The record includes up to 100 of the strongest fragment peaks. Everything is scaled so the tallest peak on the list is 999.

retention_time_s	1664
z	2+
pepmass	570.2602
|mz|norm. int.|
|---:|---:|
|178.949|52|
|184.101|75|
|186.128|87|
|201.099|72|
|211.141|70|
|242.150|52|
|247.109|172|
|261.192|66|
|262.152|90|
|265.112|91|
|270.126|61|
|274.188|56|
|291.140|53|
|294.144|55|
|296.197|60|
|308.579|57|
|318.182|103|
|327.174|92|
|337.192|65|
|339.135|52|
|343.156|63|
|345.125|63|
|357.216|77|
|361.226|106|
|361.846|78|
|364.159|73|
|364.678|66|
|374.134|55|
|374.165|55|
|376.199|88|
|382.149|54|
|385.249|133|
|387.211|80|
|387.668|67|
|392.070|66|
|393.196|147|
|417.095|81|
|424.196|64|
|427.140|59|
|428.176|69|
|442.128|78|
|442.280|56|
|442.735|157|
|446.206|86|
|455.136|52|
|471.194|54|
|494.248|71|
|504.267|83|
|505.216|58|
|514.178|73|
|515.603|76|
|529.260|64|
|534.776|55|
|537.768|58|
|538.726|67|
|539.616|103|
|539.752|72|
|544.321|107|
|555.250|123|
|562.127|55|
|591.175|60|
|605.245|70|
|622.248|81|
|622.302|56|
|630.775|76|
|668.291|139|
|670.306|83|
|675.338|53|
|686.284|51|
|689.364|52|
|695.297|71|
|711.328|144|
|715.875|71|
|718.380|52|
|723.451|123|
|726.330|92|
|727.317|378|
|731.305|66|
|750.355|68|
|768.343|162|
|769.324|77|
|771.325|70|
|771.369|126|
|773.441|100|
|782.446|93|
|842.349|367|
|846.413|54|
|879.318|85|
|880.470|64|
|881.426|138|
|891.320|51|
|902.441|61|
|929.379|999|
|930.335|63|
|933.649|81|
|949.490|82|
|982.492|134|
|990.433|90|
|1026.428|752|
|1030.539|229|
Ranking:
1) IPSDGNYSMR, probability 0.99
PTMs: none
Elemental formula: C47H74N14O17S
Calculated monoisotopic mass: 1138.5077 Da
Error: -1.6 ppm
Observed mass: 1138.506 Da
Peptide ends: one end was not made by the enzyme
Residues whose order the peaks leave open: N6-Y7, S8-R10
Labelled peaks:
  211.14 b2
  364.16 y6^2
  393.20 y3
  670.31 y5
  727.32 y6
  842.35 y7
  929.38 y8
  1026.43 y9

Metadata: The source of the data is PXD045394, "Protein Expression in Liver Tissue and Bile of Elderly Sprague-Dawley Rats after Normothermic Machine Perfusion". This one is from Rattus norvegicus. Conditions of this sample: strain: Sprague-Dawley; material: liver tissue. Protease used: trypsin. Tandem mass spectra were obtained on impact II.